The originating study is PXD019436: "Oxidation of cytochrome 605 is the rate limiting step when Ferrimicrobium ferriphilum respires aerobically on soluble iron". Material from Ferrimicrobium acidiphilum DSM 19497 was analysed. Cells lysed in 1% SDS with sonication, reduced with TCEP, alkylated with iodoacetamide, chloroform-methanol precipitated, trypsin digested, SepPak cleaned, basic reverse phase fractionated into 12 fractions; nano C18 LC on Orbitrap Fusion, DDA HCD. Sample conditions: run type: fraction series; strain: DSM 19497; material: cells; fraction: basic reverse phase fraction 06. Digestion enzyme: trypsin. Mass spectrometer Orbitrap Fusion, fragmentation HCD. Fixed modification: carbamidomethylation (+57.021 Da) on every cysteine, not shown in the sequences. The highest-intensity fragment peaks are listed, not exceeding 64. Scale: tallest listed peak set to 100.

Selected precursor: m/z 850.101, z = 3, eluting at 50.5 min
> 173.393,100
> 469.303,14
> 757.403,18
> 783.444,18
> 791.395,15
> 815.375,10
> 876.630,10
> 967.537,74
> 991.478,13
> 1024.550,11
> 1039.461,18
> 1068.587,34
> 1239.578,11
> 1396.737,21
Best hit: PTWFTYNELSQITPLPIAWDR
How sure: good
Modifications: none | Calculated monoisotopic mass: 2547.2798 Da | Bonds covered: 6 of 20 | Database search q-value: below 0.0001 | Precursor neutral mass: 2547.281 Da | Specificity: one end was not made by the enzyme | Residues the ladder does not order: P1-E8, Q11-I12, P14-L15, P16-R21
Fragment ions:
> 173.393,100 (?)
> 469.303,14 (?)
> 757.403,18 (y6+)
> 783.444,18 (?)
> 791.395,15 (?)
> 815.375,10 (?)
> 876.630,10 (?)
> 967.537,74 (y8+)
> 991.478,13 (?)
> 1024.550,11 (?)
> 1039.461,18 (b8+)
> 1068.587,34 (y9+)
> 1239.578,11 (b10+)
> 1396.737,21 (y12+)